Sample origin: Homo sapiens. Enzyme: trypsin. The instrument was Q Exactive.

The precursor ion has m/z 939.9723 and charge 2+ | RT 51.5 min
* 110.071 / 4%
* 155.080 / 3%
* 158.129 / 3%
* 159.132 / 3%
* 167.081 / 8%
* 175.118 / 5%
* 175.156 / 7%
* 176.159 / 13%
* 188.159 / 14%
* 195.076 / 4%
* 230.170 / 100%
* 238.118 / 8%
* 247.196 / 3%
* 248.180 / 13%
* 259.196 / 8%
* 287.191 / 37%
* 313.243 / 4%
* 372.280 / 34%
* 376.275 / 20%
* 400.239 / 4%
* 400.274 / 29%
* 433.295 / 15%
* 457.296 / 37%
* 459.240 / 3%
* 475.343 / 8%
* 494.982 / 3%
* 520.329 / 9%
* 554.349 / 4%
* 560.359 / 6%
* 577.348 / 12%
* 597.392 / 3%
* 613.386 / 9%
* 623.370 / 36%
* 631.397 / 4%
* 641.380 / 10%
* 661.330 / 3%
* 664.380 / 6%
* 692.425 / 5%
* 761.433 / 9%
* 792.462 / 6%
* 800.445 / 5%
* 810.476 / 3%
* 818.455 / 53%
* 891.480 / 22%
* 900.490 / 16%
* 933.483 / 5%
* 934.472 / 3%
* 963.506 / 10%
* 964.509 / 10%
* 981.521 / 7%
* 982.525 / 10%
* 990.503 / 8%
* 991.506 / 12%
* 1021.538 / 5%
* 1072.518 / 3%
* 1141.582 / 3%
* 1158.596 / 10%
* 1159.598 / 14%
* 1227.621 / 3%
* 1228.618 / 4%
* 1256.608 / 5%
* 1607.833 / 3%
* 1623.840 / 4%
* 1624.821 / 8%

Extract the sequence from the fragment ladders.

Precursor: m/z 939.9723; charge: 2+; neutral mass: 1877.930 Da.

Beginning at water plus a proton (19.018), read the y ions from the C-terminus:
y1 376.275: +357.257 = K(+229.16)
y2 433.295: +57.020 = G
y3 520.329: +87.034 = S
y4 577.348: +57.019 = G
y5 664.380: +87.032 = S
y6 761.433: +97.053 = P
y7 818.455: +57.022 = G
y8 933.483: +115.028 = D
y9 990.503: +57.020 = G
y11 1158.596: +168.093 = perhaps A + P (order unknown)
Beyond the last y ion, up to the whole peptide (MH+): 720.34 = a gap, left open

b ladder, read from the N-terminal end, beginning with a proton (1.007):
b1 287.191: +286.184 = G with the terminal +229.16
b2 400.274: +113.083 = L/I
b3 457.296: +57.022 = G
b4 554.349: +97.053 = P

From b 554.349, y 1158.596 and the neutral mass: 167.00 = S(+79.97)

So far the sequence reads (+229.16)-GLGPS(+79.97)<gap 168.093>GDGPSGSGK(+229.16), with masses in place of the unread parts. L = Leu or Ile.

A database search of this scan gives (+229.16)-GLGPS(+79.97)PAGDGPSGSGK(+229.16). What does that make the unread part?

The gap of 168.093 is PA, calculated 168.090.
Whole peptide: calculated 1877.929 Da, measured 1877.930.

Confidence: very strong
Identified fragments: y1+ = 376.275, y2+ = 433.295, y3+ = 520.329, y4+ = 577.348, y5+ = 664.380, y6+ = 761.433, y7+ = 818.455, y8+ = 933.483, y9+ = 990.503, y11+ = 1158.596, b1+ = 287.191, b2+ = 400.274, b3+ = 457.296, b4+ = 554.349, y7-H2O+ = 800.445, y12-H3PO4+ = 1227.621, b5-H3PO4+ = 623.370, b9-H3PO4+ = 963.506, a1+ = 259.196, a2+ = 372.280, internal-GP = 155.080, tag ion = 230.170, b9-H3PO4+ isotope = 964.509, y11+ isotope = 1159.598, y12-H3PO4+ isotope = 1228.618